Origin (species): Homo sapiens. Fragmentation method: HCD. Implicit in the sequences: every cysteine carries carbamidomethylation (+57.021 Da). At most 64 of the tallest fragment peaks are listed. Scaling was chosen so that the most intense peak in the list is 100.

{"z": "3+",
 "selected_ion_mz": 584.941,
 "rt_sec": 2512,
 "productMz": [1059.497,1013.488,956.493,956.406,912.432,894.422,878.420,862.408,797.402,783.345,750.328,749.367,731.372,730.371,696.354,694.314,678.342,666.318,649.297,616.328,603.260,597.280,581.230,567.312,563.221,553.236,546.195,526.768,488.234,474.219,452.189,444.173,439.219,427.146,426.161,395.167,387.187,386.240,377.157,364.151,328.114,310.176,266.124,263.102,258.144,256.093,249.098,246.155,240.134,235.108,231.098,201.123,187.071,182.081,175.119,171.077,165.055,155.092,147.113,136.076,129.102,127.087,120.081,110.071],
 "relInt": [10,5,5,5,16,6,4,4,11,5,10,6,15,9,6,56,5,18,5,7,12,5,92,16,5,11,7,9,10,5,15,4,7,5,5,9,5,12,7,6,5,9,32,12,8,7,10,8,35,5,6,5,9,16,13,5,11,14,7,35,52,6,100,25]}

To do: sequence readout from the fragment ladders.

With a charge of 3+, the precursor at m/z 584.941 amounts to 1751.801 Da as a neutral molecule.

y ladder from the C-terminus, baseline water + proton = 19.018:
y1 182.081: +163.063 = Y
y2 310.176: +128.095 = K
y3 439.219: +129.043 = E
y4 567.312: +128.093 = K
y5 696.354: +129.042 = E
y6 797.402: +101.048 = T
y7 912.432: +115.030 = D
y8 1059.497: +147.065 = F
Gap between the last y ion and the whole peptide (MH+): 693.31 = a stretch of undetermined residues

From a start of one proton (1.007), the b ions read from the N-terminal end:
b2 266.124: +265.117 = tentatively H + Q, order unknown
b3 395.167: +129.043 = E
b4 452.189: +57.022 = G
b5 581.230: +129.041 = E
b6 694.314: +113.084 = L/I
b8 956.406: +262.092 = tentatively D + F, or M + M, order unknown

Reading, N- to C-terminus: [gap 265.117]EGELFDTEKEKY (unresolved stretches are given as masses). Leu and Ile weigh the same, so both are written L.

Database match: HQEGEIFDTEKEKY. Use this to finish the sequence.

265.117 = HQ (calculated 265.117)
The peptide's calculated mass is 1751.800 Da.

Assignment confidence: 99%
Fragment ions: 182.08: y1, 310.18: y2, 439.22: y3, 567.31: y4, 696.35: y5, 797.40: y6, 912.43: y7, 1059.50: y8, 266.12: b2, 395.17: b3, 452.19: b4, 581.23: b5, 694.31: b6, 956.41: b8, 678.34: y5-H2O, 894.42: y7-H2O, 249.10: b2-NH3, 377.16: b3-H2O, 563.22: b5-H2O, 553.24: a5, 666.32: a6, 187.07: internal EG, 231.10: internal TE, 235.11: internal FD-CO, 240.13: internal EK-H2O, 258.14: internal EK, 263.10: internal FD, 364.15: internal FDT, 386.24: internal KEK, 387.19: internal EKE, 444.17: internal QEGE, 474.22: internal DTEK, 488.23: internal TEKE, 110.07: immonium H, 120.08: immonium F, 136.08: immonium Y